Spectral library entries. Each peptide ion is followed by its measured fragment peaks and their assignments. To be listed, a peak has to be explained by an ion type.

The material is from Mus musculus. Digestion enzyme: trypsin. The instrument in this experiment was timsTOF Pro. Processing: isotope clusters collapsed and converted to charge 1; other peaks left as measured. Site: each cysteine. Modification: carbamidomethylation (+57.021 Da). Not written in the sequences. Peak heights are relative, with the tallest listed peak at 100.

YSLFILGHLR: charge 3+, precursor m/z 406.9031
233.093 <3> b2-H2O
288.198 <5> y2
346.175 <4> b3-H2O
425.261 <7> y3
465.253 <4> y4-NH3
482.280 <22> y4
484.802 <9> y8 2+
595.369 <100> y5
606.335 <2> b5-H2O
691.429 <12> y6-NH3
708.451 <66> y6
838.492 <3> y7-NH3
855.518 <40> y7
Certainty: 99%

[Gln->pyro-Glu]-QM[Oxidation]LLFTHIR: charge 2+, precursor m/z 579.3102
251.147 <4> int(HI)
259.075 <12> b2
344.163 <9> a3
372.157 <33> b3
393.731 <5> y6 2+
425.263 <17> y3
457.248 <10> a4
485.239 <9> b4
508.297 <4> y4-H2O
526.307 <49> y4
656.349 <8> y5-NH3
673.378 <100> y5
786.459 <24> y6
899.542 <11> y7
Certainty: 99%

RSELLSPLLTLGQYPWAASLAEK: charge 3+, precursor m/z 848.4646
324.226 <4> int(PLL)
505.303 <7> b9 2+
599.350 <12> b5
686.379 <23> b6
689.381 <11> y7
717.368 <8> y13 2+
834.954 <3> b15 2+
842.792 <3> precursor-NH3 3+
875.455 <6> y8
896.518 <21> b8
963.514 <4> b17 2+
972.512 <100> y9
1009.602 <7> b9
1092.637 <31> b10-H2O
1110.647 <28> b10
1135.579 <23> y10
1205.718 <31> b11-H2O
1223.738 <4> b11
1263.642 <5> y11
1280.756 <13> b12
1320.652 <6> y12
1408.815 <25> b13
1554.849 <12> b14-NH3
1571.879 <33> b14
1927.052 <4> y18-H2O
2300.222 <6> y21
Certainty: 99%